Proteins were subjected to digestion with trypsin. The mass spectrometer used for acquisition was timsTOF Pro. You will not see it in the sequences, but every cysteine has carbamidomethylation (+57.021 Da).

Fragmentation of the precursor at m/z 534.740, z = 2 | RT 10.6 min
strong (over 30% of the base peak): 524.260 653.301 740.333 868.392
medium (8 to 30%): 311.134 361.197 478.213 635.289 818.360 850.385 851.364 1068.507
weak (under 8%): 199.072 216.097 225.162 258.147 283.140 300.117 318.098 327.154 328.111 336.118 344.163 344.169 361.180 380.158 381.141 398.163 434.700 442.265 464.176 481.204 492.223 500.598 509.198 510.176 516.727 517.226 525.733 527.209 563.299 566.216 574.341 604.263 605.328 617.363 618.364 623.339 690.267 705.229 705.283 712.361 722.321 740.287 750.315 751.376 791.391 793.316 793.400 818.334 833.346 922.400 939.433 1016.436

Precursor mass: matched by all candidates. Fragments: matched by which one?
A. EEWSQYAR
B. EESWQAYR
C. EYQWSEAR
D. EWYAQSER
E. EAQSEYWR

Best fit: E

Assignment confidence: near certain
Ion assignments:
361.197,y2
524.260,y3
653.301,y4
327.154,y4++
740.333,y5
868.392,y6
434.700,y6++
939.433,y7
344.169,y2-NH3
635.289,y4-H2O
722.321,y5-H2O
850.385,y6-H2O
851.364,y6-NH3
922.400,y7-NH3
311.134,b3-H2O
398.163,b4-H2O
527.209,b5-H2O
690.267,b6-H2O
525.733,prec-H2O++
216.097,QS internal